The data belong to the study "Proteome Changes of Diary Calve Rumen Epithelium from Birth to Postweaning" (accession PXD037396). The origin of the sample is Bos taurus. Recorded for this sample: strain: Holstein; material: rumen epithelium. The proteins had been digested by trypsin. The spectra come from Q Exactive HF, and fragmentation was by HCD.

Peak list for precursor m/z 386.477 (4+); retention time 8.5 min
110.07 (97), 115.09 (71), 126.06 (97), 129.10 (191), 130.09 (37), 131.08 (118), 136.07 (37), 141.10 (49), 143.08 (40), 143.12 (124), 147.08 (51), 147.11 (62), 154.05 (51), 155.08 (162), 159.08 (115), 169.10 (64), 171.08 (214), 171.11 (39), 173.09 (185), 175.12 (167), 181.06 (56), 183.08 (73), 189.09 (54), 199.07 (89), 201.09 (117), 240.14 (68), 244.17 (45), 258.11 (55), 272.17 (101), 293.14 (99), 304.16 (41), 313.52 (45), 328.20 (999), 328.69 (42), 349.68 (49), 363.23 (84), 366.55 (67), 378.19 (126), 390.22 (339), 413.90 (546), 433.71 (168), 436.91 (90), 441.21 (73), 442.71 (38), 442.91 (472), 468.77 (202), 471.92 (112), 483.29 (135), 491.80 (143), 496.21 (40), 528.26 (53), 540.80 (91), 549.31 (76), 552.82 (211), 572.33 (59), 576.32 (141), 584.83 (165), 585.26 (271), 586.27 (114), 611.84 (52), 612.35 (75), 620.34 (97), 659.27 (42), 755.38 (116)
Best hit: PAAAKPAPARPPTAAR (leaning)
Measured neutral mass: 1541.879 Da
Fragment assignments: 552.82 (y11^2+); 468.77 (y9^2+); 175.12 (y1); 240.14 (b3); 169.10 (b2); 141.10 (a2)